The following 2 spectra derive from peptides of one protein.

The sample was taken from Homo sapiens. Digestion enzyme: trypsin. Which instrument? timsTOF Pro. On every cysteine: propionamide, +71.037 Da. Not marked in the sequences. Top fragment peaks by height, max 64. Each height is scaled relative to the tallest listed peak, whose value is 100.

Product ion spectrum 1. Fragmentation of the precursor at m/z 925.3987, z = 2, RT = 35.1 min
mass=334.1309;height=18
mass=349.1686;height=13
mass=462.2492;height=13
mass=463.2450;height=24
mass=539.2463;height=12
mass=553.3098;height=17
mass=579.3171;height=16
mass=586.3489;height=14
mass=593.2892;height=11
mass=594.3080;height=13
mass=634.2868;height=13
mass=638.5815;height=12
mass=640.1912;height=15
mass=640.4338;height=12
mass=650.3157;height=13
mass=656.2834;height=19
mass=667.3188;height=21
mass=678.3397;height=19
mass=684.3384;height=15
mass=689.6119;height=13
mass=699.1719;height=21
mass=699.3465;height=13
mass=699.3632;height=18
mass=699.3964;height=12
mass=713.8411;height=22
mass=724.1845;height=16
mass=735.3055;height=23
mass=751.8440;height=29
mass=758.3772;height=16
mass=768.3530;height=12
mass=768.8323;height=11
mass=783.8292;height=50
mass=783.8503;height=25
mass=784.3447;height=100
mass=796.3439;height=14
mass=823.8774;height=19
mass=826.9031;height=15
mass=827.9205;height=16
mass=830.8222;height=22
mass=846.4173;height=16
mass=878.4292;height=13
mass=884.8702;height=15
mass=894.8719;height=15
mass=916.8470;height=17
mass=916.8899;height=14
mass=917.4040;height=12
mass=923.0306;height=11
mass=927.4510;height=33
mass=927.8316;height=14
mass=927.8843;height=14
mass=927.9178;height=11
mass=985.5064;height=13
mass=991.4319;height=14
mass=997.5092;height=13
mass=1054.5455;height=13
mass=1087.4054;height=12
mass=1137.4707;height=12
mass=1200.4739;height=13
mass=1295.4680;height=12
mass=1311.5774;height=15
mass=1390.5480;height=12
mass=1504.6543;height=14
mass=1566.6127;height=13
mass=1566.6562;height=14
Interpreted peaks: 783.8292 = y13^2+, 751.8440 = y13-64^2+, 735.3055 = y12^2+, 656.2834 = y10^2+, 796.3439 = b8, 1566.6562 = y13, 916.8899 = prec-17^2+, 349.1686 = y2, 1200.4739 = b11, 650.3157 = y5, 462.2492 = y3, 539.2463 = b6, 768.3530 = a8, 593.2892 = y4
Putative peptide: GPEPSAQEQM(ox)EGMLCR
Probability: 99%
Next best: none found

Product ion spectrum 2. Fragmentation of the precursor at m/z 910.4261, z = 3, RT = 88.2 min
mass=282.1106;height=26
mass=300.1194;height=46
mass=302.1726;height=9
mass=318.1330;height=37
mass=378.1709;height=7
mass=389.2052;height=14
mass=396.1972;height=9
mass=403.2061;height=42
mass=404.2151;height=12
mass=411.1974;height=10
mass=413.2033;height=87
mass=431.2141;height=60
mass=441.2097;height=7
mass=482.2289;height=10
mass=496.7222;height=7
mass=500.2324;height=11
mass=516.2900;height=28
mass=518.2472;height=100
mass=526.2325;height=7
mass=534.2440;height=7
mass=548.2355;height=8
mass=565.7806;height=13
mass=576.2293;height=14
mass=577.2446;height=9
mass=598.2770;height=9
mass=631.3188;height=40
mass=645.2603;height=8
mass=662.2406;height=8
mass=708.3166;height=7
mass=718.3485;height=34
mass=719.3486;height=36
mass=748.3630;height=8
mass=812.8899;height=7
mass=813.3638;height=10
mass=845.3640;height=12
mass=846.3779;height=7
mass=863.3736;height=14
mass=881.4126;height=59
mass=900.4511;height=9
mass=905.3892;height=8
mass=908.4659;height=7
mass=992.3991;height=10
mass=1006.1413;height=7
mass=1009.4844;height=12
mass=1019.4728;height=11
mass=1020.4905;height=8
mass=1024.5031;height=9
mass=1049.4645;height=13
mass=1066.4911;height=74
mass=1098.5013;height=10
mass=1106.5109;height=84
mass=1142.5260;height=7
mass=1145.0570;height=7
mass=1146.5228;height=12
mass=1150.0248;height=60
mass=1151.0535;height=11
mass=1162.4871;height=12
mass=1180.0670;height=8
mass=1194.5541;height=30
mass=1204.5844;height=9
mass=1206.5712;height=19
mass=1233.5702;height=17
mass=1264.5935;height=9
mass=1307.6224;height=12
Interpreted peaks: 518.2472 = b5, 413.2033 = b4-18, 1106.5109 = y19^2+, 1066.4911 = y9, 1150.0248 = y20^2+, 431.2141 = b4, 881.4126 = y7, 300.1194 = b3-18, 403.2061 = y3, 631.3188 = y5, 318.1330 = b3, 718.3485 = y6, 1194.5541 = y10, 516.2900 = y4, 1206.5712 = y21^2+, 389.2052 = int STLS, 576.2293 = int PTDFD, 1049.4645 = y9-17, 1307.6224 = y11, 1162.4871 = b11-18, 500.2324 = b5-18, 813.3638 = b8-18, 302.1726 = int STL, 441.2097 = y7^2+, 496.7222 = y8-17^2+
Putative peptide: (ac)-SSTLSPTDFDSLEIQGQYSDINNR
Probability: 99%
Next best: none found

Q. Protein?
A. Spectrin beta chain, non-erythrocytic 2 (SPTBN2, O15020).